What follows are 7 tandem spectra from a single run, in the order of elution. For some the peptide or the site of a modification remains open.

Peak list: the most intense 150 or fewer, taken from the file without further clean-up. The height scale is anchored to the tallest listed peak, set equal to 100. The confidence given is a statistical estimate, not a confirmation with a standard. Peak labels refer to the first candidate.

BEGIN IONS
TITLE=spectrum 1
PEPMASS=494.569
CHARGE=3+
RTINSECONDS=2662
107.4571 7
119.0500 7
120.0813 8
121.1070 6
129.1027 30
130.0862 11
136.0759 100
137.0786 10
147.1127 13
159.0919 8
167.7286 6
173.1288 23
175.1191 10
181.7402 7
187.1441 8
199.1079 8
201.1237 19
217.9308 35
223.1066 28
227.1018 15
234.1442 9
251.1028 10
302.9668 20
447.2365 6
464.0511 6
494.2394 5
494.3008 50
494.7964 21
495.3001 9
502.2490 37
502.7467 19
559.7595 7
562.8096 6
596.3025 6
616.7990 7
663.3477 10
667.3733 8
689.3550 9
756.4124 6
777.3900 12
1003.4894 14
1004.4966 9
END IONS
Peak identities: 147.1127 -> y1+ +K | 663.3477 -> y6+ | 777.3900 -> y7+ +N | 1003.4894 -> y9+ +PE | 502.2490 -> y9++ | 559.7595 -> y10++ +D | 251.1028 -> b2+ +YS | 616.7990 -> b11++ | 129.1027 -> y1-H2O+ | 130.0862 -> y1-NH3+ | 447.2365 -> y4-H2O+ | 223.1066 -> a2+ | 173.1288 -> internal SL-CO | 199.1079 -> internal PT | 201.1237 -> internal SL | 227.1018 -> internal PE | 136.0759 -> imm Y | 137.0786 -> imm Y 13C | 502.7467 -> y9++ 13C | 1004.4966 -> y9+ 13C
First choice: YSLDPENPTKSCK - 99%
Calculated mass: 1480.6868 Da

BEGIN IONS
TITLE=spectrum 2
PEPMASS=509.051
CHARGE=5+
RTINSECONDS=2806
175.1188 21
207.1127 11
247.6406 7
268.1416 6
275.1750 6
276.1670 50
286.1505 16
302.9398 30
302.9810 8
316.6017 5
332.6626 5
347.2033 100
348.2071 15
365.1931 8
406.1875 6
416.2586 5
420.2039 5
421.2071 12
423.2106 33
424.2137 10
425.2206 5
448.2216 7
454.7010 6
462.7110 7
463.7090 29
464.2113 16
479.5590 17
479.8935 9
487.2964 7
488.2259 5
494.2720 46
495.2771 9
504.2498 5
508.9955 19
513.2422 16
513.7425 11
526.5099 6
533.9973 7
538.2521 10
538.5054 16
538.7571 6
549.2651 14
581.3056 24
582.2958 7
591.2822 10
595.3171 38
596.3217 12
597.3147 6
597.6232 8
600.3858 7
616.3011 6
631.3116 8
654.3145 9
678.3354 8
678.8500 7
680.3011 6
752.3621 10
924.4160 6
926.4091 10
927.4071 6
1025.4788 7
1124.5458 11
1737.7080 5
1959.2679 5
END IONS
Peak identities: 175.1188 -> y1+ +R | 276.1670 -> y2+ +T | 347.2033 -> y3+ +A | 494.2720 -> y4+ +F | 247.6406 -> y4++ | 581.3056 -> y5+ +S | 752.3621 -> y7+ +GN | 591.2822 -> y11++ | 286.1505 -> b2+ +ER | 423.2106 -> b3+ +H | 332.6626 -> b6++ +PGS | 926.4091 -> b8+ +FD | 463.7090 -> b8++ | 1025.4788 -> b9+ +V | 513.2422 -> b9++ | 1124.5458 -> b10+ +V | 631.3116 -> b11++ +H | 421.2071 -> b11+++ | 616.3011 -> b17+++ | 654.3145 -> b18+++ +N | 268.1416 -> b2-H2O+ | 406.1875 -> b3-NH3+ | 454.7010 -> b8-H2O++ | 348.2071 -> y3+ 13C | 424.2137 -> b3+ 13C | 425.2206 -> b3+ 13C2 | 464.2113 -> b8++ 13C | 495.2771 -> y4+ 13C | 513.7425 -> b9++ 13C | 927.4071 -> b8+ 13C
First choice: ERHPGSFDVVHVKDAN[+0.9840]GNSFATR - 90%
Calculated mass: 2540.2156 Da

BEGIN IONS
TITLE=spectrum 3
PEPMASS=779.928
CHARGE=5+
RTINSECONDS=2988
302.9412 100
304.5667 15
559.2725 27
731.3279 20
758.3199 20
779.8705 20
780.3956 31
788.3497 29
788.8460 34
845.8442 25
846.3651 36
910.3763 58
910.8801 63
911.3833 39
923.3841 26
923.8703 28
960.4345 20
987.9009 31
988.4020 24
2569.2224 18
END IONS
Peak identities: 559.2725 -> y9++ | 731.3279 -> y12++ +DND | 788.3497 -> y13++ +N | 845.8442 -> y14++ +D | 910.3763 -> y15++ +E | 923.3841 -> b16++ | 987.9009 -> b17++ +E | 788.8460 -> y13++ 13C | 910.8801 -> y15++ 13C | 911.3833 -> y15++ 13C2 | 988.4020 -> b17++ 13C
First choice: SIMKDLHSDDNEEESDEVEDNDNDSEMERPVNR as its M+3 isotope - 55%; something else - 45%

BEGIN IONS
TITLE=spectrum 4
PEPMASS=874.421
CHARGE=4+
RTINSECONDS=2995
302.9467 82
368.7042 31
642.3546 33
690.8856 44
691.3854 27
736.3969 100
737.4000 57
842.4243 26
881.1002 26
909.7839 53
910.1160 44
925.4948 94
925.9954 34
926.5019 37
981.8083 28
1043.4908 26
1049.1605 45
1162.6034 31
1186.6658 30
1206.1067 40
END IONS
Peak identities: 736.3969 -> y7+ | 368.7042 -> y7++ | 1186.6658 -> y11+ | 642.3546 -> y12++ +P | 690.8856 -> y13++ +P | 925.4948 -> y17++ | 691.3854 -> y13++ 13C | 737.4000 -> y7+ 13C | 925.9954 -> y17++ 13C | 926.5019 -> y17++ 13C2
First choice: LSFSDSESDNSADSSLPSREPPPPQKPPPPNSK as its M+3 isotope - 55%; something else - 45%

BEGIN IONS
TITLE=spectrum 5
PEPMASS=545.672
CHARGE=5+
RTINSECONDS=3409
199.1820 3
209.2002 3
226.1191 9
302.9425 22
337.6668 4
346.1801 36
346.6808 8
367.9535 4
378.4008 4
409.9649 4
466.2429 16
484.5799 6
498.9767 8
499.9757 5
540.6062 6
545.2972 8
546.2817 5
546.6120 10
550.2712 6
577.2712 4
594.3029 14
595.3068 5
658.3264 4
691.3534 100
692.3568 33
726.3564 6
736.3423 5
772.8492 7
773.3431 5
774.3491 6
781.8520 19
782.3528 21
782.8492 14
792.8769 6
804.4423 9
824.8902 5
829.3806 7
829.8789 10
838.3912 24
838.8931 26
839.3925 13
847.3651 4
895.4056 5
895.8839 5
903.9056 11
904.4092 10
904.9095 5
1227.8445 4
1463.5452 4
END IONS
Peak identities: 466.2429 -> y3+ +YQR | 594.3029 -> y4+ +Q | 691.3534 -> y5+ +P | 346.1801 -> y5++ | 804.4423 -> y6+ +L | 658.3264 -> b10++ | 781.8520 -> b12++ +SC[+57.0215] | 838.3912 -> b13++ +I | 903.9056 -> b14++ +M | 577.2712 -> y4-NH3+ | 337.6668 -> y5-NH3++ | 772.8492 -> b12-H2O++ | 829.3806 -> b13-H2O++ | 829.8789 -> b13-NH3++ | 895.4056 -> b14-NH3++ | 226.1191 -> internal PQ | 346.6808 -> y5++ 13C | 595.3068 -> y4+ 13C | 692.3568 -> y5+ 13C | 782.3528 -> b12++ 13C | 782.8492 -> b12++ 13C2 | 838.8931 -> b13++ 13C | 839.3925 -> b13++ 13C2 | 904.4092 -> b14++ 13C | 904.9095 -> b14++ 13C2
First choice: EKHC[+57.0215]QQKYNVSC[+57.0215]IMILPQYQR as its M+1 isotope - 90%
Calculated mass: 2722.3142 Da

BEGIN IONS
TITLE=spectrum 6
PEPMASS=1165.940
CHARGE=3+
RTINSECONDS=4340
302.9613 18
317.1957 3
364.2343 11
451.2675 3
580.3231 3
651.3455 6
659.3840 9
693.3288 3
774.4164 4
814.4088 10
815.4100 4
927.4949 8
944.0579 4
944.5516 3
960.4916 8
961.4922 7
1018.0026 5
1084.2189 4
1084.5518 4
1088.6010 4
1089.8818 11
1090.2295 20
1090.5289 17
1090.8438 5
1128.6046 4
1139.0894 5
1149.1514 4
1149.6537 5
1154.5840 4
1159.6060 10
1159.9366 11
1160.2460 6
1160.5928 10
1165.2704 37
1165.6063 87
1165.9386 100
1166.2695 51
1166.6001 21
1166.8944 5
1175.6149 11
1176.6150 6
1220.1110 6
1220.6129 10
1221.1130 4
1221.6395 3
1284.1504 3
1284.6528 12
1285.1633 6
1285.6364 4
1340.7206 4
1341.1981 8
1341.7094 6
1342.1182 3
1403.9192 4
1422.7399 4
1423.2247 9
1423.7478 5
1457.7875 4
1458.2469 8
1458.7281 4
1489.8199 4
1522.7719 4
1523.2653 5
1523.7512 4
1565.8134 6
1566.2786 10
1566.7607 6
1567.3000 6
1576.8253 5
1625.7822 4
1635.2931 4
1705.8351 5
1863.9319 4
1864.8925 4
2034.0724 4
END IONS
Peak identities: 317.1957 -> y3+ +AAR | 659.3840 -> y6+ +QTL | 774.4164 -> y7+ +D | 960.4916 -> y8+ +W | 1088.6010 -> y9+ +K | 1175.6149 -> y10+ +S | 1864.8925 -> y17+ | 1018.0026 -> y19++ +GL | 1139.0894 -> y21++ +IE | 1220.6129 -> y22++ +Y | 1284.6528 -> y23++ +K | 1341.1981 -> y24++ +L | 1422.7399 -> y25++ +Y | 1458.2469 -> y26++ +A | 1522.7719 -> y27++ +E | 1566.2786 -> y28++ +S | 364.2343 -> b3+ +LLH | 451.2675 -> b4+ +S | 651.3455 -> b6+ +EA | 814.4088 -> b7+ +Y | 927.4949 -> b8+ +L | 1625.7822 -> y29-H2O++ | 1159.6060 -> p-H2O+++ | 1165.6063 -> p+++ | 815.4100 -> b7+ 13C | 961.4922 -> y8+ 13C | 1159.9366 -> p-H2O+++ 13C | 1165.9386 -> p+++ 13C | 1166.2695 -> p+++ 13C2 | 1166.6001 -> p+++ 13C3 | 1176.6150 -> y10+ 13C | 1221.1130 -> y22++ 13C | 1285.1633 -> y23++ 13C | 1341.7094 -> y24++ 13C | 1523.2653 -> y27++ 13C
First choice: LLHSEAYLKYIEGLSAESN[+0.9840]SISKWDQTLAAR as its M+1 isotope - 80%; LLHSEAYLKYIEGLSAESNSISKWDQTLAAR as its M+2 isotope - 10%
The extra dalton could be deamidation or an isotope peak.

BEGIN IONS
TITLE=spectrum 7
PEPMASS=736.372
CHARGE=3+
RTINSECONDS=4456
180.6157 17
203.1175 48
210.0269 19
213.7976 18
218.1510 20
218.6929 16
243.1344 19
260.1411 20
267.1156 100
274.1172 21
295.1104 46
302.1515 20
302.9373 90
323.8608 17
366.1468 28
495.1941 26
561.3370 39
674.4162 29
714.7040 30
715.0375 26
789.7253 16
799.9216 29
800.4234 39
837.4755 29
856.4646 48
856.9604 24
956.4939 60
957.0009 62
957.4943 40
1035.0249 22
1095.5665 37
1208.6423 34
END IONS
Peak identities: 218.1510 -> y2+ +AK | 561.3370 -> y5+ +SKQ | 674.4162 -> y6+ +I | 837.4755 -> y7+ +Y | 1095.5665 -> y9+ +EE | 1208.6423 -> y10+ +I | 799.9216 -> y13++ +MMK | 856.4646 -> y14++ +I | 956.4939 -> y16++ +AE | 295.1104 -> b2+ +M[+15.9949]F | 366.1468 -> b3+ +A | 495.1941 -> b4+ +E | 302.1515 -> b3-CH4SO+ | 267.1156 -> a2+ | 714.7040 -> p-CH4SO+++ | 243.1344 -> internal EI | 260.1411 -> internal MK | 715.0375 -> p-CH4SO+++ 13C | 800.4234 -> y13++ 13C | 856.9604 -> y14++ 13C | 957.0009 -> y16++ 13C | 957.4943 -> y16++ 13C2
First choice: M[+15.9949]FAEIMMKIEEYISKQAK as its M+1 isotope - 99%
Calculated mass: 2205.0884 Da

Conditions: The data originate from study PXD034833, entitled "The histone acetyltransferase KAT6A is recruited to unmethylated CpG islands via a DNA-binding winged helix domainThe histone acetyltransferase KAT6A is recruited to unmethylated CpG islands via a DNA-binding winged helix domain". Sample from Homo sapiens. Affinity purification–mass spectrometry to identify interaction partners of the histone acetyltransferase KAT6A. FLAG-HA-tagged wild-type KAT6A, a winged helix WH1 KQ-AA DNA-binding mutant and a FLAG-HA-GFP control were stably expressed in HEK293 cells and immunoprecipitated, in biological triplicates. Enzyme used for proteolysis: trypsin. Precursors were fragmented using HCD; instrument: Q Exactive HF.